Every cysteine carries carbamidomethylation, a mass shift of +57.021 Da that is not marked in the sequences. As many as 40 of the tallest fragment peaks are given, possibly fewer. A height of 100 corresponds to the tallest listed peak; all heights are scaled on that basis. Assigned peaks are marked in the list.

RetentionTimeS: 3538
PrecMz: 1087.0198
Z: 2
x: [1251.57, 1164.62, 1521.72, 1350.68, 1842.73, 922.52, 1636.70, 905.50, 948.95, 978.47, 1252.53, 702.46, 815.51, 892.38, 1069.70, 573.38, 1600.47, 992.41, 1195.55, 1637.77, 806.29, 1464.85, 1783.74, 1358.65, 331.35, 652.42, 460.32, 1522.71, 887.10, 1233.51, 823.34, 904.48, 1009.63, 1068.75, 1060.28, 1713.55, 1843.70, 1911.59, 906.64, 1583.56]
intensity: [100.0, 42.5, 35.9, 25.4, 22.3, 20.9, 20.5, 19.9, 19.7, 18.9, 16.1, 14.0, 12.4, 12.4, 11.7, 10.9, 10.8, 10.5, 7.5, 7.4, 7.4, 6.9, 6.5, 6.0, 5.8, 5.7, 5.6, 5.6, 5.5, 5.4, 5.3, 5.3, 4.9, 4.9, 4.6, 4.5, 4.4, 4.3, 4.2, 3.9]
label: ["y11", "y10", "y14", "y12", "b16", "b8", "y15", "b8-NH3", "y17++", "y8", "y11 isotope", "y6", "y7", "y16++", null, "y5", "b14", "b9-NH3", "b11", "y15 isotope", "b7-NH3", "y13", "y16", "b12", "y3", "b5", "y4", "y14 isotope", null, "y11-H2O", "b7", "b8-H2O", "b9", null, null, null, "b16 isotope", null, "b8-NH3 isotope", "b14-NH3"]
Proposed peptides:
#1 FELFDGNVSGEYLELESPK, 99%
Mods: none
Molecular formula: C99H145N21O34
Monoisotopic mass: 2172.0263 Da
Measured neutral mass: 2172.025 Da
Order not shown by the fragments: F1-E2, G10-E11, S17-K19

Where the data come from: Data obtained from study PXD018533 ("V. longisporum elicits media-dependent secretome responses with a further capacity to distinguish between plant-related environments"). Species: Verticillium longisporum. Sample details: strain: Vl43; material: culture supernatant (exoproteome); medium: simulated xylem medium; time: 4 days in test medium after 4 days pre-culture. Proteins were cut into peptides with trypsin. Instrument used: LTQ Orbitrap Velos. Fragmentation used: CID. Fragments were measured at unit resolution, so match them within 0.5 m/z.